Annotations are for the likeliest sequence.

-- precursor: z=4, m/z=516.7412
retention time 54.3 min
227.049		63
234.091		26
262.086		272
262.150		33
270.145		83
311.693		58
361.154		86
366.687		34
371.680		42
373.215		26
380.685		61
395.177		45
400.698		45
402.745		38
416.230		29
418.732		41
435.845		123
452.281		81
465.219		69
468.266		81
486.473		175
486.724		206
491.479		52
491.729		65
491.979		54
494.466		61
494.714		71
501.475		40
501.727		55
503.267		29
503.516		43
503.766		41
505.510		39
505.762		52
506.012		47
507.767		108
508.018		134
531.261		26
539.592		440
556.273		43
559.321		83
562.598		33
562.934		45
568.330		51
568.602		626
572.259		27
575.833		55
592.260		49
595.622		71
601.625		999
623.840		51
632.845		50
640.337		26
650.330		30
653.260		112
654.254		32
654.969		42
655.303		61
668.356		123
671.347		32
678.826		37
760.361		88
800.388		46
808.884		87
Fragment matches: 262.150 [y2], 531.261 [y9 2+], 678.826 [y12 2+], 760.361 [y13 2+], 808.884 [y14 2+], 539.592 [y14 3+], 568.602 [y15 3+], 601.625 [y16 3+], 654.969 [y17 3+], 491.479 [y17 4+], 262.086 [b2], 361.154 [b3], 654.254 [b12 2+], 234.091 [a2], 491.729 [y17 4+ M+1], 491.979 [y17 4+ M+2], 655.303 [y17 3+ M+1]
Hits:
* TC(+57.02)VSPYGTHC(+57.02)SGPLRESR [very high]
Theoretical neutral mass: 2062.9313 Da | Error: +2.1 ppm | Matched intensity: 51% | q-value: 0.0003 | Source protein: Adhesion G protein-coupled receptor B3 (Adgrb3, Q80ZF8) | Protein's organism: Mus musculus | Measured neutral mass: 2062.936 Da | Order taken from the database: G7-H9, C10-G12, P13-E16, S17-R18

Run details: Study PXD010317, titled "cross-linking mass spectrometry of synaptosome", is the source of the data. Sampled organism(s): Mus musculus. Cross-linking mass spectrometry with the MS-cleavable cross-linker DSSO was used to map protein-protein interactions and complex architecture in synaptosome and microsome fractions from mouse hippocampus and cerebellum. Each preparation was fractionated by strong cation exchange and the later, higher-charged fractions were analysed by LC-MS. The sample: run type: fraction series; strain: C57BL/6; material: hippocampus; extract: synaptosome fraction; treatment: DSSO cross-linking; fraction: SCX fraction 19. The enzyme used for digestion was trypsin. Note that the data were acquired on LTQ Orbitrap Elite with CID fragmentation.